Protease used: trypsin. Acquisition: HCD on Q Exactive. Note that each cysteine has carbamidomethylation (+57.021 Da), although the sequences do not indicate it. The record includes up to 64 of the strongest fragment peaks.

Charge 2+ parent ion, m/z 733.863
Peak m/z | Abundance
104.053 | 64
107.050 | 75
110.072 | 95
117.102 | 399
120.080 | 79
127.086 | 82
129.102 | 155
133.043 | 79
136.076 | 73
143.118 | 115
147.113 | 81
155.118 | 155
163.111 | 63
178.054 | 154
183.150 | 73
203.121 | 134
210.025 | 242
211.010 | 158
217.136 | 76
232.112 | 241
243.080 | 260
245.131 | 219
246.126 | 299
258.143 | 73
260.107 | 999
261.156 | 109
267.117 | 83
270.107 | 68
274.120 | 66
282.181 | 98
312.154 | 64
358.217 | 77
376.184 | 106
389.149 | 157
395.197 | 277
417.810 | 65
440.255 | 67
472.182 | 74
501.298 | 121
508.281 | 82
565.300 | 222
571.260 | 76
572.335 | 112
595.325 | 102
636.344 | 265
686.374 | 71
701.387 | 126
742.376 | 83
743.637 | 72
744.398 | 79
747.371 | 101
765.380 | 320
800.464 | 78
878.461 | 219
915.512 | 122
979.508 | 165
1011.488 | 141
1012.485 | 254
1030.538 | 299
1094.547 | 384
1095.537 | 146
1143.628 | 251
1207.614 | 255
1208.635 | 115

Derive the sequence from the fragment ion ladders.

Precursor m/z 733.863, charge 2+, neutral mass 1465.711 Da.

With water plus a proton (19.018) as the starting point, the y ladder from the C-terminus reads:
y1 147.113: +128.095 = K
y3 395.197: +248.084 = a gap consistent with M(+15.99) + T
y4 508.281: +113.084 = L/I
y5 565.300: +57.019 = G
y6 636.344: +71.044 = A
y7 765.380: +129.036 = E
y8 878.461: +113.081 = L/I
y9 979.508: +101.047 = T
y10 1094.547: +115.039 = D
y11 1207.614: +113.067 = L/I
From: last y ion; to: whole peptide (MH+); difference: 259.10 = a gap consistent with C(+57.02) + V, or M + Q

Sequence with mass gaps: {259.10}LDTLEAGL{248.084}K. Leu and Ile weigh the same, so both are written L.

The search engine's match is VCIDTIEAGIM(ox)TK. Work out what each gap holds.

Gap 259.10 -> VC(cam) (259.099)
Gap 248.084 -> M(ox)T (248.083)
The peptide's calculated mass is 1465.716 Da.

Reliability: 99%
Ions assigned: 104.053: imm M, 129.102: y1-H2O, 133.043: imm C(cam), 147.113: y1, 232.112: a2, 260.107: b2, 389.149: int CID, 395.197: y3, 508.281: y4, 565.300: y5, 571.260: b5-H2O, 636.344: y6, 701.387: y7-CH4SO, 747.371: y7-H2O, 765.380: y7, 878.461: y8, 915.512: y9-CH4SO, 979.508: y9, 1030.538: y10-CH4SO, 1094.547: y10, 1143.628: y11-CH4SO, 1207.614: y11